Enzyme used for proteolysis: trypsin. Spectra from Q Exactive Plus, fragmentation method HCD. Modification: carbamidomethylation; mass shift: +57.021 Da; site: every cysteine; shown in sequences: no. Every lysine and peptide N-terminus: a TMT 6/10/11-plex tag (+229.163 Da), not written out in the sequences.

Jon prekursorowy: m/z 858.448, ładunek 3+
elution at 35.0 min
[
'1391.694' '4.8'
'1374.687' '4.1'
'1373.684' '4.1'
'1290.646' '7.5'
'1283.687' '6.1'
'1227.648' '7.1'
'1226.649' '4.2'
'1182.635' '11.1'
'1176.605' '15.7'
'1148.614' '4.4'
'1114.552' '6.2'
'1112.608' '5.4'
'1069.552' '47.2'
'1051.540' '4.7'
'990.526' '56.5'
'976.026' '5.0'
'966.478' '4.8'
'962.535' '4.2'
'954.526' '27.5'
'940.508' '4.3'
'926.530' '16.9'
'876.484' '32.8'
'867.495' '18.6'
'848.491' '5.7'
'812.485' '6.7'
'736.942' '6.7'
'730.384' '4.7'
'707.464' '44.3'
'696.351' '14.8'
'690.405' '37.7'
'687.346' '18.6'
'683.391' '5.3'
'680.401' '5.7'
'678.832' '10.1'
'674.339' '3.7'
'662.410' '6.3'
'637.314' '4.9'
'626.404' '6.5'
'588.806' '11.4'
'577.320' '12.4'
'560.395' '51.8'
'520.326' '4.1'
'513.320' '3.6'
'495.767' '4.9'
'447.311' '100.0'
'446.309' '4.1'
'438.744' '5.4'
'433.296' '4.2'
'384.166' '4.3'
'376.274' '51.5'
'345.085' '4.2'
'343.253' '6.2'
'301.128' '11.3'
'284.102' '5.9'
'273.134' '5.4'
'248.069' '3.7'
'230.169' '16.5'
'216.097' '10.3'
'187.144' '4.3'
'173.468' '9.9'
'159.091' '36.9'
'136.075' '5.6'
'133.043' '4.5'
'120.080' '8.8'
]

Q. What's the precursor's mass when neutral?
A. First m/z − 1.00728, then × 3: 2572.322 Da.

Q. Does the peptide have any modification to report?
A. The answer is yes: oxidation on M3.

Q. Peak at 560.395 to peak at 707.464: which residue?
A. Between the peaks lies a gap of 147.069, matching phenylalanine (F), for which the residue mass is 147.068.

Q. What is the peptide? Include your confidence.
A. ISM[Oxidation]LWNWNTIDSCFIAK
Assignment confidence: 0.99
Lower-ranked matches: n/a

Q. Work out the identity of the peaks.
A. imm F 120.080, imm C(cam) 133.043, imm W 159.091, int. NT 216.097, tag ion 230.169, int. SC 248.069, int. WN-CO 273.134, int. WN 301.128, b1 343.253, y1 376.274, y2 447.311, b3-CH4SO 513.320, y3 560.395, b3 577.320, b4-CH4SO 626.404, a4 662.410, b4 690.405, y4 707.464, b5-CH4SO 812.485, a5 848.491, y5 867.495, b5 876.484, b6-CH4SO 926.530, y6 954.526, a6 962.535, b6 990.526, y7-H2O 1051.540, y7 1069.552, b7-CH4SO 1112.608, a7 1148.614, b7 1176.605, y8 1182.635, b8-CH4SO 1226.649, y9 1283.687, b8 1290.646, b9-H2O 1373.684, b9-H2O isotope 1374.687, b9 1391.694